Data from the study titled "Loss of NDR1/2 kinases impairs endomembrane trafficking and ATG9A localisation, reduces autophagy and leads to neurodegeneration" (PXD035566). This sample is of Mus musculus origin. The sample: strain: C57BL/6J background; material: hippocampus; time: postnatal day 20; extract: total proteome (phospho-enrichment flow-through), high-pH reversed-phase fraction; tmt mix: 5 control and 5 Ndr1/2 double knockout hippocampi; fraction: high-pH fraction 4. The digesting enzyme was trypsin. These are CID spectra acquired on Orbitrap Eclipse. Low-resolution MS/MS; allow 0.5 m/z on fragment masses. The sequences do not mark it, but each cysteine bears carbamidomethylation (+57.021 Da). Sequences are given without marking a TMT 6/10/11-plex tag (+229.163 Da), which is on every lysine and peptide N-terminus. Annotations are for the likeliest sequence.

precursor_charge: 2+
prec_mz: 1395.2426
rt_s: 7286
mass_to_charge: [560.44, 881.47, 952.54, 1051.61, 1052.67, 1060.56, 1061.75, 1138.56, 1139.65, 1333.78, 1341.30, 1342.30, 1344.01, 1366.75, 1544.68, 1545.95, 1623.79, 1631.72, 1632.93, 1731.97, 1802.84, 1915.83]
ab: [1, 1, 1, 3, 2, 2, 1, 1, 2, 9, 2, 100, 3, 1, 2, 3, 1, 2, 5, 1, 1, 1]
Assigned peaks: none
Suggested sequence: no peptide assigned
Precursor neutral mass: 2788.471 Da